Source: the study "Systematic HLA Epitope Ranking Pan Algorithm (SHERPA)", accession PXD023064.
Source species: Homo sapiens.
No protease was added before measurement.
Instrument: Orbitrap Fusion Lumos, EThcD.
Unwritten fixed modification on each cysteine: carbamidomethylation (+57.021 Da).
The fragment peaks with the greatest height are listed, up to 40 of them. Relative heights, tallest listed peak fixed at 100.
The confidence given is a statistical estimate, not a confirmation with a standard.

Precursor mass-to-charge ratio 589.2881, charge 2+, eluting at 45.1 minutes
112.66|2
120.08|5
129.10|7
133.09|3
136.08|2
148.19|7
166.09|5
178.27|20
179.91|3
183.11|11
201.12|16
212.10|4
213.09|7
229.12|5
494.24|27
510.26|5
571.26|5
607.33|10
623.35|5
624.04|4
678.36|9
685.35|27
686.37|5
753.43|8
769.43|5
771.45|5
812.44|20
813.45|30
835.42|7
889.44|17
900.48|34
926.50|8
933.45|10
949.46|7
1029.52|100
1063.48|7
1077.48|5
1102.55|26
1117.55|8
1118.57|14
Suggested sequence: EVNPDIKSEF (prob. 0.99)
PTMs: none | Chemical formula: C52H80N12O19 | Monoisotopic mass: 1176.5663 Da | Error: -3.9 ppm | Share of listed intensity explained: 65% | Bond coverage: 7 of 9 | From protein: Midnolin (MIDN, Q504T8) | Location: 456-465 | Precursor neutral mass: 1176.562 Da | Residues whose order the peaks leave open: E1-V2, P4-D5
Peak labels: 120.08 imm(F), 166.09 y1, 201.12 a2, 212.10 NP internal, 213.09 PD internal, 229.12 b2, 494.24 z4, 510.26 y4, 571.26 c5-H, 607.33 z5, 623.35 y5, 685.35 c6, 812.44 c7-H, 813.45 c7, 835.42 y7, 900.48 c8, 933.45 z8, 949.46 y8, 1029.52 c9